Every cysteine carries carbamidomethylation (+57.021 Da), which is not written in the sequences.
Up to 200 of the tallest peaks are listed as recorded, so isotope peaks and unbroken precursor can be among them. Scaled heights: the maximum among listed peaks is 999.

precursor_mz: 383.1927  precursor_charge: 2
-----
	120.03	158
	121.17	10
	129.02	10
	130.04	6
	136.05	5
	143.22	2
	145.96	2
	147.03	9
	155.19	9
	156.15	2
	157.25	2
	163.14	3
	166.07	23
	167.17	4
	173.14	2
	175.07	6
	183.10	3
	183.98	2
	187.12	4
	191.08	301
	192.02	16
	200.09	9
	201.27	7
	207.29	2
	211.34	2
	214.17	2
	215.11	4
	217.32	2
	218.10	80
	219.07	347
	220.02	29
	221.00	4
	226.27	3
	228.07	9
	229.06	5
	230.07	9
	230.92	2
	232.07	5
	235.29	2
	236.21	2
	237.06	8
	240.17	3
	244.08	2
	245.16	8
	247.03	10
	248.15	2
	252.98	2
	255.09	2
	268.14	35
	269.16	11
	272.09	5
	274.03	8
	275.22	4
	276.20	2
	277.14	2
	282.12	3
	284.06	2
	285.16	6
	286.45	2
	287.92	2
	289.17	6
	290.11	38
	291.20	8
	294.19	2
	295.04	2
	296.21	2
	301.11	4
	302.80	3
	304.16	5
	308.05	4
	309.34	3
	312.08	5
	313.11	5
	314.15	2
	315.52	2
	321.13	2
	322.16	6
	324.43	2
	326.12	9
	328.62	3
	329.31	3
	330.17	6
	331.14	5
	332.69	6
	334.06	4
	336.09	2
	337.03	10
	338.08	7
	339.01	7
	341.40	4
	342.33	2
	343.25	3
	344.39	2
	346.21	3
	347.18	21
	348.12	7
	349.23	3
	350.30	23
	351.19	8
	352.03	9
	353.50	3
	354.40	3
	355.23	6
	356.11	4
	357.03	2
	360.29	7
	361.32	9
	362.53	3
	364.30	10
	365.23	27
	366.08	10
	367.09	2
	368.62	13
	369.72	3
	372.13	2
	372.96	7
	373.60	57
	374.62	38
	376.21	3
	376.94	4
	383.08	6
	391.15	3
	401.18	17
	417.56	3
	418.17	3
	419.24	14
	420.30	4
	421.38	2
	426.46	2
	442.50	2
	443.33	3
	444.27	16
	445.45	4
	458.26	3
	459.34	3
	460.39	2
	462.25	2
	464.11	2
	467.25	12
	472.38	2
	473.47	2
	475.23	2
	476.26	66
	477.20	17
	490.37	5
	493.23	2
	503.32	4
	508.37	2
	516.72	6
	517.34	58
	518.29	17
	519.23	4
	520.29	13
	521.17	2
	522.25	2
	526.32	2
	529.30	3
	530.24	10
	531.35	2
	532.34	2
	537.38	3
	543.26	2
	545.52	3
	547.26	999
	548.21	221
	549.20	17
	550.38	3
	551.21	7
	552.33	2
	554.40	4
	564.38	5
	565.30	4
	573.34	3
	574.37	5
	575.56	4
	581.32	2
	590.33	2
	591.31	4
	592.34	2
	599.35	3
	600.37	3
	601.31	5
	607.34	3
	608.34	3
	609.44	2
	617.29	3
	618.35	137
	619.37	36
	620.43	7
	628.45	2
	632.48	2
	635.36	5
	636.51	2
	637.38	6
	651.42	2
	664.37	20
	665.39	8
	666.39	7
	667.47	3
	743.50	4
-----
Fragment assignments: y2+ +AK 218.10, y3+ +E 347.18, y4+ +E 476.26, y5+ +A 547.26, y6+ +A 618.35, b2+ +FA 219.07, b3+ +A 290.11, a2+ 191.08, y4+ isotope 477.20
Candidates:
#1 FAAEEAK (99%)
Modified residues: none
Theoretical neutral mass: 764.3705 Da
Matched intensity: 56%
Bond coverage: 5 of 6
Protein match: Acyl-CoA reductase-like NAD-dependent aldehyde dehydrogenase (HNR31_002933, A0A7V9Z8R0)
Residues: 128-134
Taxon: Thermaerobacillus caldiproteolyticus
Measured neutral mass: 764.371 Da
Order taken from the database: A6-K7

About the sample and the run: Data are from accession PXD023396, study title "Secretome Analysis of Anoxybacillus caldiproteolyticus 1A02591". Sample species: Thermaerobacillus caldiproteolyticus. Cleavage enzyme: trypsin. Precursors were fragmented using CID; instrument: LTQ Orbitrap Elite. The fragment scans are low resolution (about ±0.5 m/z).